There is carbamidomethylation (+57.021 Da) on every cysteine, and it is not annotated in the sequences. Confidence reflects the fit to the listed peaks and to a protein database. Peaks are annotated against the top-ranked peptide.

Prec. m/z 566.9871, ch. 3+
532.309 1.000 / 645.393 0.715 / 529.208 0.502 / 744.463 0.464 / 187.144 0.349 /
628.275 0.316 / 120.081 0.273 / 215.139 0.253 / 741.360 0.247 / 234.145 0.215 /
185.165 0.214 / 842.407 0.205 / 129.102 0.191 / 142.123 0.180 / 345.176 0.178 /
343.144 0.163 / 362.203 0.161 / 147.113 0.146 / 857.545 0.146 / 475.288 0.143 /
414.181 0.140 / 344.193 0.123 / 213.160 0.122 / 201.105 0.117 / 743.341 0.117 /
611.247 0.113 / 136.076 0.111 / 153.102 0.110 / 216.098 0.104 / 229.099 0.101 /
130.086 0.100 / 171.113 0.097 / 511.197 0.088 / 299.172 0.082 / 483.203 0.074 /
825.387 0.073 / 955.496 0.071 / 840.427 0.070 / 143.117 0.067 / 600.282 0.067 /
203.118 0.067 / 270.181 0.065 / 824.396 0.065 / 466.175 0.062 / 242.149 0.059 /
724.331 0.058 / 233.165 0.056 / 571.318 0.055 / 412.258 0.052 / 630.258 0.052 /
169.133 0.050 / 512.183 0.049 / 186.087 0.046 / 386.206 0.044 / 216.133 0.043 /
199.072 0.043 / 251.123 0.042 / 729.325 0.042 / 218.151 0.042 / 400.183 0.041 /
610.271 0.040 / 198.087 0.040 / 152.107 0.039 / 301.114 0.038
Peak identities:
129.102 y1-H2O
130.086 y1-NH3
143.117 LG-CO internal
147.113 y1
171.113 LG internal
185.165 VI-CO internal
186.087 NA internal
187.144 a2
198.087 QS-H2O internal
201.105 PM-CO internal
213.160 VI internal
215.139 b2
216.098 QS internal
216.133 y2-H2O
229.099 PM internal
234.145 y2
242.149 LQ internal
270.181 VLG internal
299.172 GLQ internal
301.114 NAD internal
343.144 PMN internal
344.193 y3-H2O
345.176 y3-NH3
362.203 y3
386.206 GLQS internal
400.183 NADV internal
412.258 LGLQ internal
414.181 PMNA internal
475.288 y4
529.208 PMNAD internal
532.309 y5
628.275 PMNADV internal
645.393 y6
743.341 b7
744.463 y7
824.396 b8-H2O
825.387 b8-NH3
842.407 b8
857.545 y8
955.496 b9
Peptide: ITPMNADVIVLGLQSK
Match probability: 0.99
PTMs: none
Theoretical neutral mass: 1697.9386 Da
Backbone bonds with an ion: 10 of 15
Protein's organism: Homo sapiens

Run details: Sample from Homo sapiens. Sample conditions: material: cell line; strain: OVSAHO. The enzyme used for digestion was trypsin. The technique used to fragment the peptides was HCD.